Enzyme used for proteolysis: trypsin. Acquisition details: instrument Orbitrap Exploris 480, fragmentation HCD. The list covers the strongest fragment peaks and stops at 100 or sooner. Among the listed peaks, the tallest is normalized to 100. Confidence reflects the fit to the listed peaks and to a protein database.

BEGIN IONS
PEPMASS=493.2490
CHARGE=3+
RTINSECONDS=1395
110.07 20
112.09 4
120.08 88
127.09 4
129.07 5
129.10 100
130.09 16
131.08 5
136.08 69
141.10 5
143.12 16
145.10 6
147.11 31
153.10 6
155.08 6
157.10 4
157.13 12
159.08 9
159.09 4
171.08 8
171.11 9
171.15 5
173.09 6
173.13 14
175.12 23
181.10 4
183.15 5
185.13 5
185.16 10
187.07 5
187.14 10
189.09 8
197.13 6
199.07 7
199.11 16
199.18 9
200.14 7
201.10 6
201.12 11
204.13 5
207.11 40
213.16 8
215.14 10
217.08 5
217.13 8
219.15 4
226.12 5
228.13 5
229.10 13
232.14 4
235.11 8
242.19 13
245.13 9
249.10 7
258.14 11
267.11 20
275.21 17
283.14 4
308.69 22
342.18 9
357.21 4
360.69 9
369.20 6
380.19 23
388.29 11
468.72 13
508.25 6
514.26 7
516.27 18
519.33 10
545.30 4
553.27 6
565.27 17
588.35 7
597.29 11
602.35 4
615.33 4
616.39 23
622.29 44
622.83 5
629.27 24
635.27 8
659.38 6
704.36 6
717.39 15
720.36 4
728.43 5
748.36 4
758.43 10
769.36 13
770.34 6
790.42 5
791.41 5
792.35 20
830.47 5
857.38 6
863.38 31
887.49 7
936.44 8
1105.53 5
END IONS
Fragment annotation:
- 112.09: imm(R-NH3)
- 145.10: a2
- 155.08: b2-H2O
- 173.09: b2
- 175.12: y1
- 181.10: y3(2+)
- 232.14: y2
- 553.27: y10(2+)
- 602.35: y5
- 790.42: y7
- 1105.53: y10
Peptide: ATTVDAEGMIKEGR
P(correct): 0.90
Elemental formula: C60H104N18O23S; Precursor mass error: +0.6 ppm; Intensity explained: 6%